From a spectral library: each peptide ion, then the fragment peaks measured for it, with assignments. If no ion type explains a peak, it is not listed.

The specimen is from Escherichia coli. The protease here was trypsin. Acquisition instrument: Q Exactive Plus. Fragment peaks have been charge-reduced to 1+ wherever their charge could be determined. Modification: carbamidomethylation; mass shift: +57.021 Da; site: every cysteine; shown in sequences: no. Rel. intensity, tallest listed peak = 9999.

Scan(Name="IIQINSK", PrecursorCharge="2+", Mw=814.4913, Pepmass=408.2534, mz=[101.071, 129.102, 147.113, 199.180, 227.175, 234.145, 242.151, 348.190, 351.710, 461.272, 571.321, 572.304, 589.329, 702.414], intensity=[353, 2424, 682, 9999, 1559, 760, 304, 3149, 467, 1843, 2318, 6118, 9311, 4885], assignment=["imm Q", "y1-H2O+", "y1+", "a2+", "b2+", "y2+", "IQ internal", "y3+", "y6++", "y4+", "y5-H2O+", "y5-NH3+", "y5+", "y6+"])
Confidence: secure, 99%

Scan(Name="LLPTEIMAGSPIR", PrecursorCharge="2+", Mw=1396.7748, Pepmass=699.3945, mz=[199.180, 328.148, 441.235, 529.310, 577.306, 600.347, 731.382, 844.461, 973.511, 1074.564, 1171.612], intensity=[1628, 1161, 875, 996, 897, 981, 2656, 638, 1280, 2942, 9999], assignment=["a2+", "PTE internal", "LPTE internal", "y5+", "y11-H2O++", "y6+", "y7+", "y8+", "y9+", "y10+", "y11+"])
Confidence: secure, 99%